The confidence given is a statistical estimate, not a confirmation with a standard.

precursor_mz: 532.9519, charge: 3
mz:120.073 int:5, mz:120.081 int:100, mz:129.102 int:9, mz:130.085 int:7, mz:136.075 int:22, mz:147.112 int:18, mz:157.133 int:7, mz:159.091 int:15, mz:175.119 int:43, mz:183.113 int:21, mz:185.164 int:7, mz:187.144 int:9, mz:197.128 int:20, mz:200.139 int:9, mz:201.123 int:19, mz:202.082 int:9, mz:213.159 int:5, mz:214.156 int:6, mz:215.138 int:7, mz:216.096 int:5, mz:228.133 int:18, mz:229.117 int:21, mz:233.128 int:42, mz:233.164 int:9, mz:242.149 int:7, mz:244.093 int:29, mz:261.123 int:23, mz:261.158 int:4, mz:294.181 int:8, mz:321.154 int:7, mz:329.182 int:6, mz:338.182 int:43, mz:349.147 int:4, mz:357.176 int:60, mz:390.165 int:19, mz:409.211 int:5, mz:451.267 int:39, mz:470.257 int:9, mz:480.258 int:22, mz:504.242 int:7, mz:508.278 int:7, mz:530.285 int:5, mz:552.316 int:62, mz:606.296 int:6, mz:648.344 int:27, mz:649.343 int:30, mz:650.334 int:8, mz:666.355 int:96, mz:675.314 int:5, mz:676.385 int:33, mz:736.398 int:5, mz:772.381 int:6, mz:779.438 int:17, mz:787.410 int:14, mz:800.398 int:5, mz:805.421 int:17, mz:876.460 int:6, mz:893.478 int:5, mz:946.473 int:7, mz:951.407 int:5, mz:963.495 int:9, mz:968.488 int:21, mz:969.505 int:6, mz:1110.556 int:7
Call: LDQIFSNLNTLYR
ID confidence: 99%
Modifications: none
Molecular formula: C72H113N19O22
Monoisotopic mass: 1595.8308 Da
Explained intensity: 66%
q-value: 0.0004
Protein match: Thiamin pyrophosphokinase thiamin-binding domain-containing protein (NEZAVI_LOCUS10372, A0A9P0HGG9)
Organism: Nezara viridula
Assigned peaks: 175.119 [y1] | 338.182 [y2] | 451.267 [y3] | 552.316 [y4] | 666.355 [y5] | 779.438 [y6] | 893.478 [y7] | 229.117 [b2] | 357.176 [b3] | 470.257 [b4] | 321.154 [y2-NH3] | 648.344 [y5-H2O] | 876.460 [y7-NH3] | 963.495 [y8-NH3] | 1110.556 [y9-NH3] | 800.398 [b7-H2O] | 201.123 [a2] | 329.182 [a3] | 187.144 [internal TL-CO] | 197.128 [internal TL-H2O] | 200.139 [internal NL-CO] | 202.082 [internal SN] | 214.156 [internal QI-CO] | 215.138 [internal TL] | 216.096 [internal NT] | 228.133 [internal NL] | 233.164 [internal IF-CO] | 242.149 [internal QI] | 244.093 [internal DQ] | 261.158 [internal IF] | 349.147 [internal FSN] | 504.242 [internal DQIF] | 120.081 [immonium F] | 136.075 [immonium Y]

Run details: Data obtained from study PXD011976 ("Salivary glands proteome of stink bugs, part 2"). organism=Nezara viridula. Conditions of this sample: material: salivary glands; sex and stage: mature female; extract: soluble protein extract, trypsin digest. The peptides result from digestion with trypsin. MS instrument: Q Exactive Plus.